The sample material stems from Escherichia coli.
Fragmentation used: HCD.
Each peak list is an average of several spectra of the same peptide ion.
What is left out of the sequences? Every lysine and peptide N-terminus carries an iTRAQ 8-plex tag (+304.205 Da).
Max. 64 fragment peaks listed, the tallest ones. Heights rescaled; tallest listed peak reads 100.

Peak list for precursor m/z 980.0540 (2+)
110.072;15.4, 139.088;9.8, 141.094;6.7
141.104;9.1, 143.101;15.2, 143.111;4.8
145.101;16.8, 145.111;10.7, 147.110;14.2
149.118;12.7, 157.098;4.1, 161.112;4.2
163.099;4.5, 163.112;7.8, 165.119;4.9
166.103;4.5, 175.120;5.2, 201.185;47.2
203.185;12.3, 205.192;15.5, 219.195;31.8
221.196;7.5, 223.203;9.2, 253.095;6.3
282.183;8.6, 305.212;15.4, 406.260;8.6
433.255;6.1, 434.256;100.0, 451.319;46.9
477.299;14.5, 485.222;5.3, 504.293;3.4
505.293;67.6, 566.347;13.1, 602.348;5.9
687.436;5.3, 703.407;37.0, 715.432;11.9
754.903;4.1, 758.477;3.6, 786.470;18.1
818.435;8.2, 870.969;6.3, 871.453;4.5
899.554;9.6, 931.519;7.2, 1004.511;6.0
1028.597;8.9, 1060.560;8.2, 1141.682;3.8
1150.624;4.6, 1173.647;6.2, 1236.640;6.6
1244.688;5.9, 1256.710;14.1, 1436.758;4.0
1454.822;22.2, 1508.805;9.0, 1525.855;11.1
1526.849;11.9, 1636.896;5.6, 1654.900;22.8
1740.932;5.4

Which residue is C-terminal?
It is lysine (K).

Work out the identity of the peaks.
y1 +K 451.319, y2 +D 566.347, y3 +H 703.407, y4 +D 818.435, y5 +L 931.519, y6 +E 1060.560, y7 +I 1173.647, y8 +A 1244.688, y10 +PL 1454.822, y11 +A 1525.855, b1 +E 434.256, b2 +A 505.293, b3 +P 602.348, b4 +L 715.432, b5 +A 786.470, b6 +I 899.554, b7 +E 1028.597, b8 +L 1141.682, b9 +D 1256.710, b11 +HD 1508.805, b11++ 754.903, a1 406.260, a2 477.299, a4 687.436, a5 758.477, int(DH) 253.095, int(APL) 282.183, imm H 110.072, intact tag 305.212, y11 M+1 1526.849

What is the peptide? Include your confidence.
EAPLAIELDHDK 0.99